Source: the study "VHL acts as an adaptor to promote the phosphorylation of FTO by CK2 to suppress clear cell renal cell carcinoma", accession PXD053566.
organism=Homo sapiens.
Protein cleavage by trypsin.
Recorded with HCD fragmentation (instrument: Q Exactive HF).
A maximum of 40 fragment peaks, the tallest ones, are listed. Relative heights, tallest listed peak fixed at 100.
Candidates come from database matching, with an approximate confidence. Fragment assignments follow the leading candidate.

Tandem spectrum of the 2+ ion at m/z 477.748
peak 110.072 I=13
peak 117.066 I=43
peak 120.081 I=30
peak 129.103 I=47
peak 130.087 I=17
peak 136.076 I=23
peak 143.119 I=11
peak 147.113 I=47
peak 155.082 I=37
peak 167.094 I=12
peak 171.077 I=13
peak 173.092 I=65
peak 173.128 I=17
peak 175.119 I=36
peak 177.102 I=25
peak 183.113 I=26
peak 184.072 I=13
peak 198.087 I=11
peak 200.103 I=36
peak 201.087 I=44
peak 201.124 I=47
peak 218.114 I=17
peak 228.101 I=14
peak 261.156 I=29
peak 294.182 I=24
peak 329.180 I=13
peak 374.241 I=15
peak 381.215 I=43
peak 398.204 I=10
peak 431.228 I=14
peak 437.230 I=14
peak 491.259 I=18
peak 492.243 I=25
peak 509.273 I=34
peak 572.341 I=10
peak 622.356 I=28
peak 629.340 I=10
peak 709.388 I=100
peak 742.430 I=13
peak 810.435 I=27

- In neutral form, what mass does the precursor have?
  The expression (m/z − 1.00728) × 2 evaluates to 953.481 Da.

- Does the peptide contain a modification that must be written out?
  Yes. Modification entry: carbamidomethylation on the N-terminus.

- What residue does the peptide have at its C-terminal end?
  Lysine, i.e. K.

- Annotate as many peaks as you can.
  117.07 (a1), 120.08 (imm(F)), 129.10 (y1-H2O), 130.09 (y1-NH3), 147.11 (y1), 173.13 (int(SI-CO)), 183.11 (int(SI-H2O)), 201.12 (int(SI)), 218.11 (a2), 228.10 (b2-H2O), 294.18 (y2), 381.22 (y3), 491.26 (y4-H2O), 492.24 (y4-NH3), 509.27 (y4), 622.36 (y5), 709.39 (y6), 810.44 (y7)

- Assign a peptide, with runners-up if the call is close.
  [Carbamidomethyl]-STSIQSFK
Probability correct: 90%
Other candidates: none

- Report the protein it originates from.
  Plastin-3 (PLS3, P13797), residues 538 to 545.

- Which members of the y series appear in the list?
  y1, y2, y3, y4, y5, y6 and y7.

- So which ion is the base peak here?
  The ion at m/z 709.388 is y6, corresponding to the last 6 residues (SIQSFK), charge 1+.